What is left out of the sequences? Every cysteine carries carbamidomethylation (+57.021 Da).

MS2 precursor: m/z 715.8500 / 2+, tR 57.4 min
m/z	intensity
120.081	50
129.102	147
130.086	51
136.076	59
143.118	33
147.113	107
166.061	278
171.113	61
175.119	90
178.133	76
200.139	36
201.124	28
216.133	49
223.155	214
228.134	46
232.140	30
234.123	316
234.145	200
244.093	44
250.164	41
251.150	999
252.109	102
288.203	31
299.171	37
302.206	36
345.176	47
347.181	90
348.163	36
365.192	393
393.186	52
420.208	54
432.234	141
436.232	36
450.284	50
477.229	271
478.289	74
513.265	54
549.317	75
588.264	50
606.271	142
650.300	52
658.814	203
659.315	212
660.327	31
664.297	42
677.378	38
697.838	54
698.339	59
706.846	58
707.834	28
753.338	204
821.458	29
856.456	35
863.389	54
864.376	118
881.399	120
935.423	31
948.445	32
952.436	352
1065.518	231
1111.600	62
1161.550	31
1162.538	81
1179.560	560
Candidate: LHNLAQFEGGESK at M+1 (prob. 90%)
Modified residues: none
Calculated monoisotopic mass: 1428.6997 Da
Observed mass: 1429.685 Da (M+1 peak)
Matched peaks:
  120.081 immonium F
  129.102 y(1)-18
  130.086 y(1)-17
  147.113 y(1)
  200.139 NL-28 internal
  216.133 y(2)-18
  223.155 a(2)
  228.134 NL internal
  234.145 y(2)
  244.093 EGG internal
  251.150 b(2)
  252.109 HN internal
  299.171 NLA internal
  345.176 y(3)-18
  347.181 b(3)-18
  348.163 b(3)-17
  365.192 b(3)
  420.208 y(4)
  436.232 HNLA internal
  477.229 y(5)
  549.317 b(5)
  588.264 y(6)-18
  606.271 y(6)
  650.300 y(12)-17^2
  658.814 y(12)^2
  659.315 y(12)^2 isotope
  677.378 b(6)
  706.846 prec-17^2
  753.338 y(7)
  863.389 y(8)-18
  864.376 y(8)-17
  881.399 y(8)
  952.436 y(9)
  1065.518 y(10)
  1161.550 y(11)-18
  1162.538 y(11)-17
  1179.560 y(11)

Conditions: The material is from Homo sapiens. Experimental condition: run type: fraction series; strain: HEK293; material: cells; dose: 250 µg peptide; fraction: 04. Proteins were subjected to digestion with trypsin. Ions fragmented via HCD.